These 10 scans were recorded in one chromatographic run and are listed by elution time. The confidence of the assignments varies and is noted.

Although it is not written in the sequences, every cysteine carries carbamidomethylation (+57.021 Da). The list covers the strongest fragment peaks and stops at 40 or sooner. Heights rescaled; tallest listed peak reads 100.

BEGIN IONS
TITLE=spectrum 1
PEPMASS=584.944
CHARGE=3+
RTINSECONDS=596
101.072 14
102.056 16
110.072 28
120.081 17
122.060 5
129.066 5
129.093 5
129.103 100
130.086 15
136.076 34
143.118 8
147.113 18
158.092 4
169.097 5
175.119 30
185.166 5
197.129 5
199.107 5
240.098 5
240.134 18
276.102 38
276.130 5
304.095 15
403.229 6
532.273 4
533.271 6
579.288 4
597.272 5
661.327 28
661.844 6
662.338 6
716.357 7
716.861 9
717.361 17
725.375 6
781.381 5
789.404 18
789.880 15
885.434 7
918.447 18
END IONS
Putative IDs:
- [+43.0058]-MEQFQKEKEELDR	99%
Ions assigned:
276.102	a2
175.119	y1
661.327	y5
789.404	y6
918.447	y7
120.081	imm F
102.056	imm E
304.095	b2
789.880	y12^2+
101.072	imm Q
716.861	y11-NH3^2+
716.357	y11-H2O^2+
725.375	y11^2+
403.229	y3
533.271	internal-FQKE
781.381	y12-NH3^2+
532.273	y4
158.092	y1-NH3
579.288	y9-NH3^2+

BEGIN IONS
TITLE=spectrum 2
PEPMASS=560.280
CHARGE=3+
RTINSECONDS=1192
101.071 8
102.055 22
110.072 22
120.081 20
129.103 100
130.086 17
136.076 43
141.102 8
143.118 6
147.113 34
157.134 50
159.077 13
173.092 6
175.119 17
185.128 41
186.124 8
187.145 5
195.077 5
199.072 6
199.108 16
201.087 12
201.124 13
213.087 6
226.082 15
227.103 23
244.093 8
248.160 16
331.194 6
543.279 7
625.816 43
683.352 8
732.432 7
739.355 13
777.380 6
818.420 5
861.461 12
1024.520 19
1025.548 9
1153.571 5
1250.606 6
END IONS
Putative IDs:
- LAEN[+0.9840]PEYENEKLTK	55%
- LAENPEYENEKLTK with an M+1 precursor	45%
Ions assigned (top candidate):
129.103	y1-H2O
157.134	a2
136.076	imm Y
625.816	y10^2+
185.128	b2
147.113	y1
227.103	internal-PE
102.055	imm E
1024.520	y8
130.086	y1-NH3
248.160	y2
199.108	internal-PE-CO
226.082	internal-EN-H2O
861.461	y7
201.087	internal-AE
244.093	internal-EN
732.432	y6
173.092	internal-AE-CO
213.087	internal-N[+0.9840]P
1250.606	y10
1153.571	y9

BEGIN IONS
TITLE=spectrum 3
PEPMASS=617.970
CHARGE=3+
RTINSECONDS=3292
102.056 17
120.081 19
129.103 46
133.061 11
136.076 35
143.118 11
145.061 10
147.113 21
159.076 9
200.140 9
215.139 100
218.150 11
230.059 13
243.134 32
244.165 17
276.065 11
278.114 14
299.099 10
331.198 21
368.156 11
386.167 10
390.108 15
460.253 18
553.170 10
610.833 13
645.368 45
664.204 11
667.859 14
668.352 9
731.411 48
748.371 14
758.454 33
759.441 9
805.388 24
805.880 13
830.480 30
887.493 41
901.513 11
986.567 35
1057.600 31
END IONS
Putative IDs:
- LENCN[+0.9840]YAVELGKNQAK	80%
- LEN[+0.9840]CNYAVELGKNQAK	15%
Ions assigned (top candidate):
215.139	a2
129.103	y1-H2O
645.368	y6
887.493	y8
986.567	y9
136.076	imm Y
758.454	y7
243.134	b2
1057.600	y10
805.388	y14^2+
147.113	y1
460.253	y4
102.056	imm E
390.108	internal-NCN[+0.9840]
748.371	y13^2+
610.833	y11^2+
276.065	internal-CN[+0.9840]
218.150	y2
553.170	internal-NCN[+0.9840]Y
200.140	y2-H2O
668.352	y12^2+

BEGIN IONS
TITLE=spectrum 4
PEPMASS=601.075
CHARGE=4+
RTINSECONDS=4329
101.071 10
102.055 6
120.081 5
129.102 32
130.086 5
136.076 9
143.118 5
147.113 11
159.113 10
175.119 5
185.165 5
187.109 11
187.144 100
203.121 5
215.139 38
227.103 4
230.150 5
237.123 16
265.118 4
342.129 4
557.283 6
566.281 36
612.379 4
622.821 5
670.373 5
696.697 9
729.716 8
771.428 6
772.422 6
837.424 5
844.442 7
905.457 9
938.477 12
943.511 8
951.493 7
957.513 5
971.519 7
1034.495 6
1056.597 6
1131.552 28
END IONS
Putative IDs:
- TLVSVTKEGLELPEDEEEKKK	90%
Ions assigned:
187.144	a2
215.139	b2
566.281	y9^2+
129.102	y1-H2O
1131.552	y9
147.113	y1
187.109	internal-VS
159.113	internal-VS-CO
696.697	y18^3+
905.457	y7
729.716	y19^3+
951.493	y16^2+
102.055	imm E
1034.495	y8
772.422	y6-H2O
622.821	y10^2+
130.086	y1-NH3
230.150	internal-TK
342.129	internal-PED
227.103	internal-PE

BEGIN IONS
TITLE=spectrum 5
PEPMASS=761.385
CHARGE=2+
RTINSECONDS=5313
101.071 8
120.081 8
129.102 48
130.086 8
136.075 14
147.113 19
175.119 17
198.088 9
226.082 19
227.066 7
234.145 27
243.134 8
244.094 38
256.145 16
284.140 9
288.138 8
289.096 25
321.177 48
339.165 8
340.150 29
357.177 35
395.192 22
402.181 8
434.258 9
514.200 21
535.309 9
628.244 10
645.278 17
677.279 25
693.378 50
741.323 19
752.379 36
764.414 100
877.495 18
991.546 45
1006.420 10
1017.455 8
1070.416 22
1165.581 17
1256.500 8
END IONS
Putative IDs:
- [+43.0058]-QDLMNIAGTTLSSK	99%
Ions assigned:
764.414	y8
693.378	y7
129.102	y1-H2O
321.177	y3
991.546	y10
752.379	parent-H2O^2+
234.145	y2
514.200	b4-NH3
147.113	y1
741.323	b6-NH3
877.495	y9
628.244	b5-NH3
535.309	y5
434.258	y4
101.071	imm Q
130.086	y1-NH3

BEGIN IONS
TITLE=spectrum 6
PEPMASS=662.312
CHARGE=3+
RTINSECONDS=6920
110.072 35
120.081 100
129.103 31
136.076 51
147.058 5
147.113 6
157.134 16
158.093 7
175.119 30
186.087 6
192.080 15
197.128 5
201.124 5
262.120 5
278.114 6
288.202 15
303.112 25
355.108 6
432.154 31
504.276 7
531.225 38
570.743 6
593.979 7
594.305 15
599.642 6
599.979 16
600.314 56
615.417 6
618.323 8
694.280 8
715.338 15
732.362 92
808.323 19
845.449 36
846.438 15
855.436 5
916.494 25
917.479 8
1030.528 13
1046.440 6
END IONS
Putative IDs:
- [+43.0058]-MQEVYNFNAINNSEIR	99%
Ions assigned:
120.081	imm F
732.362	y6
600.314	y5-H2O
136.076	imm Y
531.225	b4
845.449	y7
432.154	b3
175.119	y1
916.494	y8
303.112	b2
808.323	b6
715.338	y6-NH3
288.202	y2
1030.528	y9
694.280	b5
618.323	y5
504.276	y4
158.093	y1-NH3
278.114	internal-YN
186.087	internal-NA
262.120	internal-NF
147.058	a1

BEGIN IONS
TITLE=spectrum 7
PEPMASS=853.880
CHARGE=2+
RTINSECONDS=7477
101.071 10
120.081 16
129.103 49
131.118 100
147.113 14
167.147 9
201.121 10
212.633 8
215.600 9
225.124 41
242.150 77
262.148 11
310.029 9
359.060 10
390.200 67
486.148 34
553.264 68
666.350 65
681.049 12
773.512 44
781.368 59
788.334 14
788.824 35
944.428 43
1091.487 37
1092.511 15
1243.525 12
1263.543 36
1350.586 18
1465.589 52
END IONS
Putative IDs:
- IQN[+0.9840]SGDFYDLYGGEK	99%
Ions assigned:
242.150	b2
553.264	y5
390.200	y4
666.350	y6
781.368	y7
1465.589	y13
129.103	y1-H2O
944.428	y8
225.124	b2-NH3
1091.487	y9
1263.543	y11
788.824	y14-NH3^2+
1350.586	y12
120.081	imm F
788.334	y14-H2O^2+
147.113	y1
101.071	imm Q

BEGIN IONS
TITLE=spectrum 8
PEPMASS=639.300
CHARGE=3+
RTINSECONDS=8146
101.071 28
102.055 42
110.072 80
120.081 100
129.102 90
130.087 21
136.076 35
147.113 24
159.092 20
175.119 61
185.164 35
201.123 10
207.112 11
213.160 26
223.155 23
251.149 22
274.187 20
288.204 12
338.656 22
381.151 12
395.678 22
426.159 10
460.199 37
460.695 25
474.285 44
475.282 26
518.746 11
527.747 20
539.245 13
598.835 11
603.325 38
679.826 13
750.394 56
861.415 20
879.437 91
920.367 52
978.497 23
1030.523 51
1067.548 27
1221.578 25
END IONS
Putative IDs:
- QGEEIHNEVEFEWLR with an M+1 precursor	70%
- Q[+0.9840]GEEIHNEVEFEWLR	15%
Ions assigned (top candidate):
120.081	imm F
879.437	y6
110.072	imm H
175.119	y1
750.394	y5
920.367	b8-NH3
474.285	y3
102.055	imm E
603.325	y4
460.199	b8-H2O^2+
101.071	a1
1221.578	y9
460.695	b8-NH3^2+
223.155	internal-IH-CO
978.497	y7
395.678	b7-H2O^2+
338.656	b6-H2O^2+
251.149	internal-IH
159.092	imm W
861.415	y6-H2O
539.245	b5-H2O
679.826	y10^2+
381.151	internal-HNE
288.204	y2
518.746	b9^2+
426.159	b4-H2O

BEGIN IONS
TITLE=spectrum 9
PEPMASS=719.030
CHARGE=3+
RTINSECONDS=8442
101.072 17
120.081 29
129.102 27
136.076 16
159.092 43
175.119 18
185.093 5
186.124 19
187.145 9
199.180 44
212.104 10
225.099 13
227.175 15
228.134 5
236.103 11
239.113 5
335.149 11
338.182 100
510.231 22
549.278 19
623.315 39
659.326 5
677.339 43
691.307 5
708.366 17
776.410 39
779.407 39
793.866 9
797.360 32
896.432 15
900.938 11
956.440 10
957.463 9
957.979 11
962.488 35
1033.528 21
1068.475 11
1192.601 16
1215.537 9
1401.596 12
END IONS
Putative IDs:
- SHLLAADAPSSAAWVQTLCR with an M+1 precursor	90%
Ions assigned:
338.182	b3
199.180	internal-LL-CO
159.092	imm W
677.339	y5
776.410	y6
779.407	b8
962.488	y7
1033.528	y8
549.278	y4
175.119	y1
708.366	b7
101.072	imm Q
1192.601	b13
227.175	internal-LL
225.099	b2
335.149	y2
228.134	internal-VQ
659.326	y5-H2O
185.093	internal-PS

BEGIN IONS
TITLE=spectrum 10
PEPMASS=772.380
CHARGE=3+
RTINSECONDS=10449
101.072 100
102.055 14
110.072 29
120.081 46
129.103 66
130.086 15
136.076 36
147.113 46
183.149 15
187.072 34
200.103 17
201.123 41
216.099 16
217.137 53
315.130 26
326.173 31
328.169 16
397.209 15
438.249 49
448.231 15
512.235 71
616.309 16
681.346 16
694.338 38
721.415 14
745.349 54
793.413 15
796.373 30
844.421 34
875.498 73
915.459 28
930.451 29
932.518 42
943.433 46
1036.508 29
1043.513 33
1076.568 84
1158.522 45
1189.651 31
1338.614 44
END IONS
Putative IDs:
- KEVMQEVAQLSQFDEELYK with an M+1 precursor	90%
Ions assigned:
101.072	imm Q
129.103	y1-H2O
745.349	b6
943.433	y7
147.113	y1
120.081	imm F
1158.522	y9
136.076	imm Y
844.421	b7
1043.513	b9
796.373	y6
915.459	b8
681.346	y5
616.309	b5
130.086	y1-NH3
102.055	imm E

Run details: Sample: Homo sapiens. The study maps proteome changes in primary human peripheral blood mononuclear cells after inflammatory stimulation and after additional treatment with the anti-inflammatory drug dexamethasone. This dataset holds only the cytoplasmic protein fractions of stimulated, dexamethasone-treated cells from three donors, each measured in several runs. Sample conditions: material: peripheral blood mononuclear cells; treatment: inflammatory stimulation plus dexamethasone; extract: cytoplasmic proteins. Proteins were digested with trypsin. Which fragmentation method? HCD.